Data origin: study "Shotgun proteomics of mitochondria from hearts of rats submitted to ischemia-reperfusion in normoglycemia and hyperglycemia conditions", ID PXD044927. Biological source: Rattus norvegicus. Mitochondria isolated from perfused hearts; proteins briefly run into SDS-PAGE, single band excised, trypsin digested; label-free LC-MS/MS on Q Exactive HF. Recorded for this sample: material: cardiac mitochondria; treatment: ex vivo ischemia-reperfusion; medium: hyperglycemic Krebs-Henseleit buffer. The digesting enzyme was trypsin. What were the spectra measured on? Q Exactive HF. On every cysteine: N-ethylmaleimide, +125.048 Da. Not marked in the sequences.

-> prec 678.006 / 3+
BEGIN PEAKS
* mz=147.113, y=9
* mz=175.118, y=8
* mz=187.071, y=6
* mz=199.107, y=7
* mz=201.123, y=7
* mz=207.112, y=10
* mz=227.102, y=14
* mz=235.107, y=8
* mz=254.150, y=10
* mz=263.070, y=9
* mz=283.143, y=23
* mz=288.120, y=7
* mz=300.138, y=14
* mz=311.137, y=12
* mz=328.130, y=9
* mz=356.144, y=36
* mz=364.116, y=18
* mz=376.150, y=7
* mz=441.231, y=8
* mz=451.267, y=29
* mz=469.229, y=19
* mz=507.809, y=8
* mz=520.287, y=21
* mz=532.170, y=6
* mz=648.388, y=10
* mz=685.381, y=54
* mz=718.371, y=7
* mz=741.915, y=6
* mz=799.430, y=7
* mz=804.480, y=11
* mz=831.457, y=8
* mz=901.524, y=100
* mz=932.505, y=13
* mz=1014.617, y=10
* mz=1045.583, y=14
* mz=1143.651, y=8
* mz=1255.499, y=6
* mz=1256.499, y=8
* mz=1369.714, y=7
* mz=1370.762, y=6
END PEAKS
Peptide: ADTM[Oxidation]DLPEELPGVKPFTR
Probability correct: 99%
PTMs: oxidation on M4 | Formula: C89H142N22O30S | Intensity explained: 69% | Cleavages seen: 12 of 17 | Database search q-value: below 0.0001 | Source protein: Methylmalonyl-CoA mutase, mitochondrial (Mmut, D3ZKG1) | Organism: Rattus norvegicus | Residues the ladder does not order: A1-D2, P7-E8, G12-V13, P15-T17
Fragment assignments: 175.12 is y_1, 187.07 is b_2, 199.11 is internal PE-CO, 227.10 is internal PE, 254.15 is internal PGV, 263.07 is internal M[Oxidation]D, 288.12 is b_3, 356.14 is internal PEE, 364.12 is internal DTM[Oxidation], 451.27 is y_8++, 469.23 is internal LPEE, 507.81 is y_9++, 520.29 is y_4, 532.17 is b_5-H2O, 648.39 is y_5, 685.38 is y_12++, 741.92 is y_13++, 799.43 is y_14++, 804.48 is y_7, 901.52 is y_8, 1014.62 is y_9, 1143.65 is y_10